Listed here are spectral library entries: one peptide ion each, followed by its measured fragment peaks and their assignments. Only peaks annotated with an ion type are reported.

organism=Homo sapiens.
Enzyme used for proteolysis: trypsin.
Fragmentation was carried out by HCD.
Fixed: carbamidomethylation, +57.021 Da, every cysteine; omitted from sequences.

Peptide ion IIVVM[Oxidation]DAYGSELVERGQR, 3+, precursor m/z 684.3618
136.076; 10 (Y immonium)
171.150; 19 (internal VV-CO)
175.119; 6 (y1)
185.165; 6 (internal IV-CO)
199.145; 11 (internal VV)
199.181; 100 (a2)
201.124; 5 (internal VE-CO)
207.113; 2 (internal AY-CO)
213.161; 6 (internal IV)
227.176; 86 (b2)
229.119; 2 (internal VE)
235.108; 2 (internal AY)
247.111; 2 (internal VM[Oxidation])
263.070; 5 (internal M[Oxidation]D)
326.245; 21 (b3)
334.108; 4 (internal M[Oxidation]DA)
346.180; 4 (internal VVM[Oxidation])
360.200; 6 (y3)
362.140; 2 (internal VM[Oxidation]D)
429.250; 4 (y7²⁺)
516.301; 6 (y4)
565.803; 16 (y10²⁺)
575.948; 8 (y15³⁺)
647.333; 23 (y11²⁺)
727.389; 2 (y6-NH3)
740.366; 40 (y13²⁺)
740.867; 42 (y13²⁺ M+1)
781.885; 32 (y14-CH4SO²⁺)
782.386; 34 (y14-CH4SO²⁺ M+1)
805.373; 4 (y14-NH3²⁺)
813.884; 52 (y14²⁺)
831.418; 45 (y15-CH4SO²⁺)
863.418; 41 (y15²⁺)
880.954; 64 (y16-CH4SO²⁺)
912.953; 54 (y16²⁺)
913.453; 67 (y16²⁺ M+1)
How sure: very strong

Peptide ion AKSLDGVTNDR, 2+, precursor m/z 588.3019
112.087; 2 (R-NH3 immonium)
175.119; 18 (y1)
183.113; 3 (b2-NH3)
200.139; 42 (b2)
258.145; 2 (b5²⁺)
269.161; 7 (b3-H2O)
287.171; 10 (b3)
400.253; 3 (b4)
404.187; 3 (y3)
444.246; 2 (internal KSLD)
505.240; 16 (y4)
515.284; 15 (b5)
552.782; 16 (y10²⁺)
604.306; 7 (y5)
661.326; 47 (y6)
776.355; 41 (y7)
889.433; 24 (y8)
958.452; 9 (y9-H2O)
976.471; 100 (y9)
How sure: very strong

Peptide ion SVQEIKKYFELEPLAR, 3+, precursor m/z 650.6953
120.081; 11 (F immonium)
136.076; 10 (Y immonium)
159.113; 78 (a2)
175.119; 18 (y1)
183.150; 4 (internal PL-CO)
187.108; 17 (b2)
211.144; 5 (internal PL)
215.139; 5 (internal EI-CO)
228.651; 3 (y4²⁺)
229.130; 3 (y2-NH3)
230.114; 3 (internal QE-CO)
240.098; 9 (internal QE-H2O)
242.186; 5 (internal IK)
243.133; 3 (internal EI)
246.156; 7 (y2)
249.124; 5 (internal FE-CO)
257.197; 7 (internal KK)
258.109; 15 (internal QE)
277.118; 4 (internal FE)
282.181; 4 (internal PLA)
283.144; 6 (internal YF-CO)
292.167; 2 (internal KY)
311.139; 3 (internal YF)
315.167; 7 (b3)
353.182; 5 (internal QEI-H2O)
359.241; 5 (y3)
371.191; 5 (internal QEI)
439.271; 7 (y4-NH3)
444.209; 8 (b4)
456.294; 100 (y4)
567.328; 9 (y5-H2O)
585.336; 22 (y5)
633.348; 2 (y10²⁺)
697.396; 4 (y11²⁺)
698.420; 38 (y6)
809.456; 11 (y7-H2O)
827.463; 21 (y7)
873.978; 2 (y14-NH3²⁺)
874.475; 3 (y14-NH3²⁺ M+1)
974.532; 25 (y8)
1137.595; 27 (y9)
1265.694; 12 (y10)
How sure: very strong